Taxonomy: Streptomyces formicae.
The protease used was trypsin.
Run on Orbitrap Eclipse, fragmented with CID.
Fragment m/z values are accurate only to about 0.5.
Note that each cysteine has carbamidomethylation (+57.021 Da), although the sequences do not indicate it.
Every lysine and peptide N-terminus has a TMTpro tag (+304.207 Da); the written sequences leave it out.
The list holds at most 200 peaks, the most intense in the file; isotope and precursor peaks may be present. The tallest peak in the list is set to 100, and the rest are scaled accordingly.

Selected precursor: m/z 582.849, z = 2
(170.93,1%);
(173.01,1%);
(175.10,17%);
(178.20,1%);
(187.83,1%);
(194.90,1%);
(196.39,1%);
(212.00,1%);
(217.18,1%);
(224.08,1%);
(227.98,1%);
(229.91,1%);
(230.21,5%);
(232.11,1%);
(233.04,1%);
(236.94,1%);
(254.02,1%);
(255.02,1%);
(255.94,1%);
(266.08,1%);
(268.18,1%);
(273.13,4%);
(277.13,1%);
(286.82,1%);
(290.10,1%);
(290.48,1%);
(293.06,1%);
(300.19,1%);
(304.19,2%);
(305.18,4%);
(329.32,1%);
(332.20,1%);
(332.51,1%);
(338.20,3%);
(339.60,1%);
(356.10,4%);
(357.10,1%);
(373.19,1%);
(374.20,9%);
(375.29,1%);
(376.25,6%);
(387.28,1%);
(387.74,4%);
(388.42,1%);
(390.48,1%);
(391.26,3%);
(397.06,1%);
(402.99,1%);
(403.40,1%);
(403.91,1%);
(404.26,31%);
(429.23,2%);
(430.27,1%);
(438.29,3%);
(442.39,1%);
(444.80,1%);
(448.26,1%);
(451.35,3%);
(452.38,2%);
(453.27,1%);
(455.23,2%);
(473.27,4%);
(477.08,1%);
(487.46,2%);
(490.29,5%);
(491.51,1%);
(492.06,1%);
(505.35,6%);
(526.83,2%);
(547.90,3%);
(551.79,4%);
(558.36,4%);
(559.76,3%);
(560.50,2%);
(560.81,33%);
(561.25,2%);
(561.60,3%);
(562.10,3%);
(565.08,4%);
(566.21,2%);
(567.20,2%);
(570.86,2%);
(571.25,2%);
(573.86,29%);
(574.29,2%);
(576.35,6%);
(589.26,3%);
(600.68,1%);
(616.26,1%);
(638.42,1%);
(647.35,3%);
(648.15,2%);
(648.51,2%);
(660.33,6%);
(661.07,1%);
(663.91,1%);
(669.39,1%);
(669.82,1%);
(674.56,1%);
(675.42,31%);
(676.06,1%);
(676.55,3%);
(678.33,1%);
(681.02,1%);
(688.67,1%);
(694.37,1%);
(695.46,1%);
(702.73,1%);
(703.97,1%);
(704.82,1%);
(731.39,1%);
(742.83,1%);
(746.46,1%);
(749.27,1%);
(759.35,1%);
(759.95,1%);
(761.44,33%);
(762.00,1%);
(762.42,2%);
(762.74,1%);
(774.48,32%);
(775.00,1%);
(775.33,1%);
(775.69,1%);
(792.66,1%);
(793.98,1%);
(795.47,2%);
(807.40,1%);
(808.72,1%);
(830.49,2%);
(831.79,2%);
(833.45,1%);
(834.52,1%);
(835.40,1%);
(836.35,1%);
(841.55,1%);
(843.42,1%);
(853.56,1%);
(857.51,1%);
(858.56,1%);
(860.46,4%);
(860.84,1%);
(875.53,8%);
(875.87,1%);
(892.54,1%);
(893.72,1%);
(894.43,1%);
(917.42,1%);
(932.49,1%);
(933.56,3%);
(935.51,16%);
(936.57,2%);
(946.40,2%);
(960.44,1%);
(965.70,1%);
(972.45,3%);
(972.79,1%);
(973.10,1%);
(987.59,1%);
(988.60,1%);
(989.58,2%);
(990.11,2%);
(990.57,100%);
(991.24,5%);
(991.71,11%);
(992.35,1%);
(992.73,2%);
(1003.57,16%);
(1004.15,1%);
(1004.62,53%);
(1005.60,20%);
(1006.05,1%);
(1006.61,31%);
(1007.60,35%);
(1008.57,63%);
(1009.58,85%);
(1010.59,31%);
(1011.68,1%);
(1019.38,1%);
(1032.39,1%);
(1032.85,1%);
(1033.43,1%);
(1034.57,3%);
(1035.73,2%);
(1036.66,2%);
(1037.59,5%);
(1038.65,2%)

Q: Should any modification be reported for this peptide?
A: Negative.

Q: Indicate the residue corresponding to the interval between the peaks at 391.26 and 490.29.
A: Spacing 99.03 -> valine (V), residue mass 99.07.

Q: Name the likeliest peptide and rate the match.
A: VTAVVTDR, probability 99%

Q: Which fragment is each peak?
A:
- 175.10: y1
- 391.26: y3
- 490.29: y4
- 589.26: y5
- 660.33: y6
- 761.44: y7
- 404.26: b1
- 505.35: b2
- 576.35: b3
- 675.42: b4
- 774.48: b5
- 875.53: b6
- 990.57: b7
- 273.13: y2-NH3
- 374.20: y3-NH3
- 473.27: y4-NH3
- 571.25: y5-H2O
- 558.36: b3-H2O
- 376.25: a1
- 573.86: parent-H2O^2+
- 375.29: y3-NH3 13C

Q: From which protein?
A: Dimethylglycine oxidase (KY5_1140, A0A291Q3R3), residues 191 to 198.

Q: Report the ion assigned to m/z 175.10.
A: m/z 175.10 represents y1, namely the last residue (R), charge 1+.